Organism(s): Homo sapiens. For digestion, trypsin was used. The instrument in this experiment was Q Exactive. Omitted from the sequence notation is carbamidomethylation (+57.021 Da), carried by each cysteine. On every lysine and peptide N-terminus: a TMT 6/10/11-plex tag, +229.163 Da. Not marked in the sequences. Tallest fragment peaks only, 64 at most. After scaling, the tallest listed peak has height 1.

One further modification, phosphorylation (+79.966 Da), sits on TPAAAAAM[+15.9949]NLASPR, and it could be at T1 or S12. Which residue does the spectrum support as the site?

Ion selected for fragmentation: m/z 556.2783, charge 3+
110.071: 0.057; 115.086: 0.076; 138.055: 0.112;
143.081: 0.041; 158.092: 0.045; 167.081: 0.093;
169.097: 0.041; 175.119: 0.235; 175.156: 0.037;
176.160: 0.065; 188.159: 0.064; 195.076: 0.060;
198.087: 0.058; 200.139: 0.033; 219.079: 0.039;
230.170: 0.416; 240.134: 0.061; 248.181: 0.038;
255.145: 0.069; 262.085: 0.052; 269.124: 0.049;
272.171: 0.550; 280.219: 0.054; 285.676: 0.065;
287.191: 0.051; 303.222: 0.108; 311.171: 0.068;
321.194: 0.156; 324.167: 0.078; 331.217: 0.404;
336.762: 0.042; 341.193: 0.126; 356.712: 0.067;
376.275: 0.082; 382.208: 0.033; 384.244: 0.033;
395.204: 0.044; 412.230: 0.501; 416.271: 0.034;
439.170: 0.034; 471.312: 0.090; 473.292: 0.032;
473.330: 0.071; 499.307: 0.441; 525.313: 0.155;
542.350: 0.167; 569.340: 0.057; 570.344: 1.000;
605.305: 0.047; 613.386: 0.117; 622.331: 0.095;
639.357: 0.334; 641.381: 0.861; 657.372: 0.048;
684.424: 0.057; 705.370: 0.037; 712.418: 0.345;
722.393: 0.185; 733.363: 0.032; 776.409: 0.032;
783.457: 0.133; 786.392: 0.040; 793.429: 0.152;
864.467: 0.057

TPAAAAAM[+15.9949]NLAS[+79.9663]PR, modified at S12. Putting the modification on S12 matches b3 at 499.307, b4 at 570.344 and b5 at 641.381; putting it on T1 does not.

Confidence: firm
Peak annotations:
- int AA-CO, 115.086
- int AA, 143.081
- y1-NH3, 158.092
- int PA, 169.097
- y1, 175.119
- int AM[+15.9949], 219.079
- cleaved tag, 230.170
- int PAA, 240.134
- y2-NH3, 255.145
- int M[+15.9949]N, 262.085
- y2, 272.171
- a1, 303.222
- int PAAA, 311.171
- b1, 331.217
- y3-H3PO4, 341.193
- int PAAAA, 382.208
- y4-H3PO4, 412.230
- y3, 439.170
- a3, 471.312
- b3, 499.307
- y5-H3PO4, 525.313
- a4, 542.350
- b4, 570.344
- a5, 613.386
- y6-H3PO4, 639.357
- b5, 641.381
- a6, 684.424
- b6, 712.418
- b7, 783.457
- y7-H3PO4, 786.392